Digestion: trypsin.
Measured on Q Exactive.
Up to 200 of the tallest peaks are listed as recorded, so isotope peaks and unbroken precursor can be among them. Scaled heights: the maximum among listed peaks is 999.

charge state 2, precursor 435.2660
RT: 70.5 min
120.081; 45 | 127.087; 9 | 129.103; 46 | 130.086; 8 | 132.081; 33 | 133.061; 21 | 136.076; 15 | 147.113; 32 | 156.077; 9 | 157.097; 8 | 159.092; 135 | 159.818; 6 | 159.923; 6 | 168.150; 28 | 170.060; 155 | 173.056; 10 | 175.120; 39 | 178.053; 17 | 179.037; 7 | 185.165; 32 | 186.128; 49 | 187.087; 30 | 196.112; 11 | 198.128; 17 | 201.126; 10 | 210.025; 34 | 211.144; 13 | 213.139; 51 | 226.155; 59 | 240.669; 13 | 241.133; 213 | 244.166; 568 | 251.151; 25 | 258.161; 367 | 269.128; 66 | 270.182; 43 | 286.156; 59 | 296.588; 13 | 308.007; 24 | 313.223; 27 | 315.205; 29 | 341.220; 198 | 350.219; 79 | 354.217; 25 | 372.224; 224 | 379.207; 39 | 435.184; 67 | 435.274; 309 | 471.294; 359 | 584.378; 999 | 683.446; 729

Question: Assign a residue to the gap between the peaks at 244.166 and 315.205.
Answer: Here the gap is 71.039, a match for alanine (A) with its residue mass of 71.037.

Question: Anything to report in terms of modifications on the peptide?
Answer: Modifications to report: none.

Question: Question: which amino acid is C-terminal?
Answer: Lysine [K].

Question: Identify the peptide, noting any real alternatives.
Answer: WVLVGAPK
Certainty: near certain

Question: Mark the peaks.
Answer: 584.38 is y(6) | 683.45 is y(7) | 244.17 is y(2) | 258.16 is a(2) | 471.29 is y(5) | 372.22 is y(4) | 341.22 is LVGA internal | 159.09 is immonium W | 226.16 is y(2)-H2O | 286.16 is b(2) | 129.10 is y(1)-H2O | 270.18 is LVG internal | 147.11 is y(1) | 315.21 is y(3) | 354.22 is y(4)-H2O | 157.10 is VG internal | 130.09 is y(1)-NH3

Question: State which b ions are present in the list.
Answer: b2.

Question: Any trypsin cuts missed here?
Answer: No.

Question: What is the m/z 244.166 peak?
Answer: Peak at m/z 244.166, assigned y(2): the last 2 residues (PK), charge 1+.

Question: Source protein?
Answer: Integrin alpha-9 (ITGA9, Q13797), residues 62 to 69.